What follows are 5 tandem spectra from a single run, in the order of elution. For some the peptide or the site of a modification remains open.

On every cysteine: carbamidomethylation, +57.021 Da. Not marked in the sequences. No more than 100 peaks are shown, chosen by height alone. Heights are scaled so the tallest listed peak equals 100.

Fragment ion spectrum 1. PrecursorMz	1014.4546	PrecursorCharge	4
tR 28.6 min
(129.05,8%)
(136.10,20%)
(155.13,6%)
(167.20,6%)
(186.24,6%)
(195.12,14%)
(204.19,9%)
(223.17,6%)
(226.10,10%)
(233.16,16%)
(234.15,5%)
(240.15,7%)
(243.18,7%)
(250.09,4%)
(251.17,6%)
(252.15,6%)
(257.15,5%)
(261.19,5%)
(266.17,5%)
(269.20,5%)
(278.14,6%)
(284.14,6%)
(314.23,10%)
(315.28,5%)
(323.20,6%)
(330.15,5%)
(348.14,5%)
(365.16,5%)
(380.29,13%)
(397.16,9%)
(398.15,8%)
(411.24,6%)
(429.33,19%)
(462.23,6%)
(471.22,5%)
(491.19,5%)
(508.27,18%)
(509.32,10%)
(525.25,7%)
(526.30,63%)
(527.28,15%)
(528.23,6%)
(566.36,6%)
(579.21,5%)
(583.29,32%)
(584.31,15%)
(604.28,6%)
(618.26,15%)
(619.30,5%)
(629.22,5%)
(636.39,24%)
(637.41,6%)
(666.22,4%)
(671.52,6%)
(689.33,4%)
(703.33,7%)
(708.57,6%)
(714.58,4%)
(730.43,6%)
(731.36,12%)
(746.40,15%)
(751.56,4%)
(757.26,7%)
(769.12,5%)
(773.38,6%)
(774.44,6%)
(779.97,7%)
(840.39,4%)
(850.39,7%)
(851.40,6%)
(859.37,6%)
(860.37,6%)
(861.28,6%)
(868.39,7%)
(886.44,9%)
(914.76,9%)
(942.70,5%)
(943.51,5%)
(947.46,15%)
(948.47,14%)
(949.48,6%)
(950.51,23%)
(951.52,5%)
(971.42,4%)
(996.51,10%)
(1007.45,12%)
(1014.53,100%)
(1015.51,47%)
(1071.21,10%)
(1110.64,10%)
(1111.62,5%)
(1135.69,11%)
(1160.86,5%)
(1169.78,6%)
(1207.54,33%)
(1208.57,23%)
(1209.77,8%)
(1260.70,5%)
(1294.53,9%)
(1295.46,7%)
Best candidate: HGGQQKPSYGSGYQSHQGQQQSYNQSPYSNYGPPQGK
Estimated confidence: 99%
Mods: none; Calculated mass: 4053.8015 Da; Precursor error: -3.0 ppm; Share of listed intensity explained: 42%; Cleavages seen: 16 of 36; Cleavage: one end was not made by the enzyme; Order not shown by the fragments: H1-G2, G3-Q4, P7-Q20, Q21-Y23, N24-Q25, P34-Q35, G36-K37
Annotated peaks:
136.10 → imm(Y)
195.12 → b2+
204.19 → y2+
314.23 → y3-H2O+
380.29 → b4+
429.33 → y4+
491.19 → b5-NH3+
508.27 → b5+
526.30 → y5+
527.28 → y5+ isotope
566.36 → y6-NH3+
583.29 → y6+
584.31 → y6+ isotope
604.28 → y11++
636.39 → b6+
637.41 → b6+ isotope
714.58 → b20+++
746.40 → y7+
769.12 → y14++
840.39 → b23+++
860.37 → y8+
947.46 → y9+
950.51 → b26+++
1071.21 → b20++
1110.64 → y10+
1111.62 → y10+ isotope
1207.54 → y11+
1208.57 → y11+ isotope
1294.53 → y12+
1295.46 → y12+ isotope

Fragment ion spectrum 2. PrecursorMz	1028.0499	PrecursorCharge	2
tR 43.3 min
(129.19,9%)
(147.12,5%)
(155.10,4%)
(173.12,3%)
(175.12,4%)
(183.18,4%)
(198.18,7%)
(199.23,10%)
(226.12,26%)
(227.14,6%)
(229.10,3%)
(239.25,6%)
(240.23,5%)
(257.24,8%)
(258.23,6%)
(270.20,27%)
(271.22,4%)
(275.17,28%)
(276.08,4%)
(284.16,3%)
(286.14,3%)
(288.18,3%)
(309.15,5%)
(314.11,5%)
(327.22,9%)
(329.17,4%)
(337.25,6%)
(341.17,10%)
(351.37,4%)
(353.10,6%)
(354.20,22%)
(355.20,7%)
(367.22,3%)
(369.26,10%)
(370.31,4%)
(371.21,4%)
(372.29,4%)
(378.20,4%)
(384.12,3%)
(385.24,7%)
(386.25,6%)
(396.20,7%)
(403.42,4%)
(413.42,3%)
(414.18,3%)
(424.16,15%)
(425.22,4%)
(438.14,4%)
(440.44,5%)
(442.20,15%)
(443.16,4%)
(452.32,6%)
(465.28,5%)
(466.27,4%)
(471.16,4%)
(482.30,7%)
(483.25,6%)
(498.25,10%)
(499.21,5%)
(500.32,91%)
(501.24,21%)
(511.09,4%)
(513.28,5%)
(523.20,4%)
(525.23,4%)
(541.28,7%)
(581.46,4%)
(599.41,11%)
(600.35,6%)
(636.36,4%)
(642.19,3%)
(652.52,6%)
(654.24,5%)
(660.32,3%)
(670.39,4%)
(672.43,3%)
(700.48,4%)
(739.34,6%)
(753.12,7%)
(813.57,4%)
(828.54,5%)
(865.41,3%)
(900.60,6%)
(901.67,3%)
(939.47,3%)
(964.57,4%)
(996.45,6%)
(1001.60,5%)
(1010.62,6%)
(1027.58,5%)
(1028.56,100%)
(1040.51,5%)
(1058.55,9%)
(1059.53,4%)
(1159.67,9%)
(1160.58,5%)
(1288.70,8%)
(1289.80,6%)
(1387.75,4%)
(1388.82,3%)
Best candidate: LLN[Deamidated]GPGDVETGTSITVPQKK
Estimated confidence: 95%
Mods: deamidation on N3; Calculated mass: 2054.0896 Da; Precursor error: -2.1 ppm; Share of listed intensity explained: 35%; Cleavages seen: 12 of 19; Order not shown by the fragments: L1-D7, P17-Q18
Annotated peaks:
129.19 → y1-H2O+
147.12 → y1+
199.23 → a2+
257.24 → y2-H2O+
275.17 → y2+
314.11 → a3+
385.24 → y3-H2O+
482.30 → y4-H2O+
500.32 → y4+
501.24 → y4+ isotope
525.23 → a6+
581.46 → y5-H2O+
599.41 → y5+
700.48 → y6+
739.34 → a8+
813.57 → y7+
900.60 → y8+
901.67 → y8+ isotope
1001.60 → y9+
1058.55 → y10+
1059.53 → y10+ isotope
1159.67 → y11+
1160.58 → y11+ isotope
1288.70 → y12+
1289.80 → y12+ isotope
1387.75 → y13+
1388.82 → y13+ isotope

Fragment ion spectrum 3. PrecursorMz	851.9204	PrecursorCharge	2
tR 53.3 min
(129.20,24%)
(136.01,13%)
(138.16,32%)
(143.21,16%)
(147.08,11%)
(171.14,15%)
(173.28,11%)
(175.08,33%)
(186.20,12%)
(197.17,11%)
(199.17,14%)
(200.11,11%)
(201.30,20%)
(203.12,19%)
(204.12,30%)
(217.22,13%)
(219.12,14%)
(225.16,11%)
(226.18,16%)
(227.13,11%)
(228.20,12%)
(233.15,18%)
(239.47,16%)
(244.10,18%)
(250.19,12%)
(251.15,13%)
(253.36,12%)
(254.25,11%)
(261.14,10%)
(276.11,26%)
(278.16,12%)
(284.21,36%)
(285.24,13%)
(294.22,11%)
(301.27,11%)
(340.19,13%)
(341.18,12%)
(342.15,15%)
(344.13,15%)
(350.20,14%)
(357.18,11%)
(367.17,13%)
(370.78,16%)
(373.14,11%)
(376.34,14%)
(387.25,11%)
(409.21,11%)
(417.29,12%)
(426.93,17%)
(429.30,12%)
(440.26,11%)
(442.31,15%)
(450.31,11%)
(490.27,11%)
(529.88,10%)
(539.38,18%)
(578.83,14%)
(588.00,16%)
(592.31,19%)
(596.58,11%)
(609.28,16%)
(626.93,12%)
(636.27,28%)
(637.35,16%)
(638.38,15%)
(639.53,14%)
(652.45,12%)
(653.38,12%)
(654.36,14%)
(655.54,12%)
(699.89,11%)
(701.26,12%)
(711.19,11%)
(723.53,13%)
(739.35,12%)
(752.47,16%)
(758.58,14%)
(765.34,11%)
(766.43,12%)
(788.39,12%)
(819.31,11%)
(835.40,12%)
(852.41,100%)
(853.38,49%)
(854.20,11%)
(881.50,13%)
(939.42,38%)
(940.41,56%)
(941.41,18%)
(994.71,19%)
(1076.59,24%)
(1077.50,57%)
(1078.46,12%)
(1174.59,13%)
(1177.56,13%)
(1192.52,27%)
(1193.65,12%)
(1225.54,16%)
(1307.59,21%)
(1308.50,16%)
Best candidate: LGLLDNHSSEFN[Deamidated]VTR
Estimated confidence: 65%
Next best: LGLLDN[Deamidated]HSSEFNVTR - 15%
Same sequence; the site is what is uncertain.
Annotated peaks for the leading candidate:
171.14 → b2+
175.08 → y1+
276.11 → y2+
284.21 → b3+
357.18 → y3-H2O+
490.27 → y4+
539.38 → y9++
609.28 → b6-NH3+
637.35 → y5+
766.43 → y6+
835.40 → y7-H2O+
940.41 → y8+
941.41 → y8+ isotope
1077.50 → y9+
1078.46 → y9+ isotope

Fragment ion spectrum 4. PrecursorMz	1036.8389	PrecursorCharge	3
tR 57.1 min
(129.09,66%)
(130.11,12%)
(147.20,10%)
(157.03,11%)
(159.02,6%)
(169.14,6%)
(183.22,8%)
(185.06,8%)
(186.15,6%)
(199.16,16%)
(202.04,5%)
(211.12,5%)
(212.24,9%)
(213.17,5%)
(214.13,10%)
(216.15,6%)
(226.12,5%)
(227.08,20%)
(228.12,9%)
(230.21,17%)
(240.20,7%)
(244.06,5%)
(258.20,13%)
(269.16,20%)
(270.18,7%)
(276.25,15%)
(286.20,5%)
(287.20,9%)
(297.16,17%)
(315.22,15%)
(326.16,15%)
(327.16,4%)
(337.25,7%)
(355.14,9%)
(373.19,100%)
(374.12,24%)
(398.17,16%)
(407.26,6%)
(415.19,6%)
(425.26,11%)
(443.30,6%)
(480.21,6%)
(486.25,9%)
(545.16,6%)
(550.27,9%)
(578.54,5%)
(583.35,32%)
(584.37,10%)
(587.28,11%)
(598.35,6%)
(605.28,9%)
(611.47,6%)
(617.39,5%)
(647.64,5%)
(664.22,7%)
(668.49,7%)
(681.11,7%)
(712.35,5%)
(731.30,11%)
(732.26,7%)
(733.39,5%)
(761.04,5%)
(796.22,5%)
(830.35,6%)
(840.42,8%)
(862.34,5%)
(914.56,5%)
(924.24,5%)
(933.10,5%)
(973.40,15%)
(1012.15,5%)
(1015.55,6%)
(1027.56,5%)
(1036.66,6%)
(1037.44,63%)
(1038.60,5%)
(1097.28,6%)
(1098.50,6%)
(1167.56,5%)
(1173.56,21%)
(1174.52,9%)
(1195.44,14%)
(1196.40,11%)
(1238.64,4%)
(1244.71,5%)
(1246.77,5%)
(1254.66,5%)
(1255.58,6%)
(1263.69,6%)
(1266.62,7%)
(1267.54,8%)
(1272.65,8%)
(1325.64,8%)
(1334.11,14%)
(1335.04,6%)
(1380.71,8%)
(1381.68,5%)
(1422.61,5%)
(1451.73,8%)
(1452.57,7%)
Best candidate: VGGTKPAGGDFGEVLNSAANASATTTEPLPEK, carrying a sodium ion in place of a proton (+21.982 Da) at an undetermined site
Estimated confidence: 90%
Annotated peaks:
129.09 → a2+ or y1-H2O+
147.20 → y1+
157.03 → b2+
214.13 → b3+
258.20 → y2-H2O+
276.25 → y2+
287.20 → a4+
297.16 → b4-H2O+
315.22 → b4+
355.14 → y3-H2O+
373.19 → y3+
374.12 → y3+ isotope
425.26 → b5-H2O+
443.30 → b5+
486.25 → y4+
583.35 → y5+
584.37 → y5+ isotope
587.28 → y11++
611.47 → b7+
668.49 → b8+
712.35 → y6+
914.56 → y8+
933.10 → b20++
1012.15 → b22++
1015.55 → y9+
1027.56 → b12-NH3+
1173.56 → y11+
1174.52 → y11+ isotope
1195.44 → b13+
1196.40 → b13+ isotope
1244.71 → y12+
1263.69 → b27++
1334.11 → y27++

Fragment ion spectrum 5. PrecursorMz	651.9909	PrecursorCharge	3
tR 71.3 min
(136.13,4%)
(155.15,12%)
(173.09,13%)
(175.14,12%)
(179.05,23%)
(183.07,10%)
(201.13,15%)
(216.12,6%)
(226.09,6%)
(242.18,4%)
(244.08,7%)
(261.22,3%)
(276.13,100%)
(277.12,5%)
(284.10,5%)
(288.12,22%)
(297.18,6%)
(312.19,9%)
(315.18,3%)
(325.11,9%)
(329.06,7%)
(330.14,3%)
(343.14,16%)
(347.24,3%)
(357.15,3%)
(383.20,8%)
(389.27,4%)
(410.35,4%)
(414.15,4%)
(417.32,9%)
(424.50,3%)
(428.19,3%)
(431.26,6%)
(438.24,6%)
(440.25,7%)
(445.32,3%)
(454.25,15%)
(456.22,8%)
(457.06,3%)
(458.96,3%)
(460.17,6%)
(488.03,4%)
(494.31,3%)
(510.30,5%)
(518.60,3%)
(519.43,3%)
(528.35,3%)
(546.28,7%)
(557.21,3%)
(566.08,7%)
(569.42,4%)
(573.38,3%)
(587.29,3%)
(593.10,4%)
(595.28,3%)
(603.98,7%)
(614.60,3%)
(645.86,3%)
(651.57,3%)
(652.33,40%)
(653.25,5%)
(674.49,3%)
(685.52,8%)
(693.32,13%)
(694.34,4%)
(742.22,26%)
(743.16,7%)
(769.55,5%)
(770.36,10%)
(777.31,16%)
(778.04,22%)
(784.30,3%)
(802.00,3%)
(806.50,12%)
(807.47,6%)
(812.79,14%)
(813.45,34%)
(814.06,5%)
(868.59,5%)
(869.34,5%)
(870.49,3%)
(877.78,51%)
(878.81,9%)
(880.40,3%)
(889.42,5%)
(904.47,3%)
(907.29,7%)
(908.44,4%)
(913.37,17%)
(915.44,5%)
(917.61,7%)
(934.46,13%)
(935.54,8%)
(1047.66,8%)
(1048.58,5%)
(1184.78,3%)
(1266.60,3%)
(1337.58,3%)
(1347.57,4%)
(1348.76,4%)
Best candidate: unknown

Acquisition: The sample was taken from Homo sapiens. Experimental condition: run type: fraction series; strain: HCCLM3; material: cultured cells; health: hepatocellular carcinoma; medium: DMEM with 10% fetal bovine serum; extract: whole-cell lysate tryptic peptides, high-pH reversed-phase fractionated; fraction: 4. The digestion used trypsin. Tandem mass spectra were obtained on Q Exactive HF by means of HCD fragmentation. MS2 resolution: low (0.5 m/z tolerance).